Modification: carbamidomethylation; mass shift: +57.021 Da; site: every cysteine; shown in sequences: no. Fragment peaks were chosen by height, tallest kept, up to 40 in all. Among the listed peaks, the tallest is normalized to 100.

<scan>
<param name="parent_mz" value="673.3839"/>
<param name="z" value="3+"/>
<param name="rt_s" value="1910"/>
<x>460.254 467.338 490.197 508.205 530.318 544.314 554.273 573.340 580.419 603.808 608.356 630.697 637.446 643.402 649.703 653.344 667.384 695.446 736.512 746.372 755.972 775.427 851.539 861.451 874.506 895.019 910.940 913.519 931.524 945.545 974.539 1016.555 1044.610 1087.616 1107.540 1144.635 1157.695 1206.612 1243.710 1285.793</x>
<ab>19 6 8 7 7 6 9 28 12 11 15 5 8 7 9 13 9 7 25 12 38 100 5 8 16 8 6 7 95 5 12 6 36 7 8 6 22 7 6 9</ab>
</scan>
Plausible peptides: {"AGTYDPKKLLGVTTLDVAR": "high, 99%"}
Mods: none; Formula: C90H152N24O28; Error: +4.5 ppm; Intensity explained: 79%; Bond coverage: 12 of 18; Measured neutral mass: 2017.130 Da; Order not fixed by the main ion series: Y4-D5, P6-K7, D16-R19
Peak annotations:
460.254,y4
467.338,internal PKKL
490.197,b5-H2O
508.205,b5
544.314,b10++
573.340,y5
580.419,internal PKKLL
630.697,y17+++
637.446,internal PKKLLG
643.402,y12++
649.703,y18+++
667.384,p-H2O+++
755.972,y14++
775.427,y7
861.451,b8
874.506,y8
895.019,y16++
913.519,y9-H2O
931.524,y9
945.545,y17++
974.539,b9
1044.610,y10
1087.616,b10
1144.635,b11
1157.695,y11
1243.710,b12
1285.793,y12

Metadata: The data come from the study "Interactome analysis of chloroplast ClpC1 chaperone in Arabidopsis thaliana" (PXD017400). Sample origin: Arabidopsis thaliana. Recorded for this sample: material: rosette leaf, StrepTactin affinity eluate. Proteins were proteolysed with trypsin. The spectra were recorded on Q Exactive.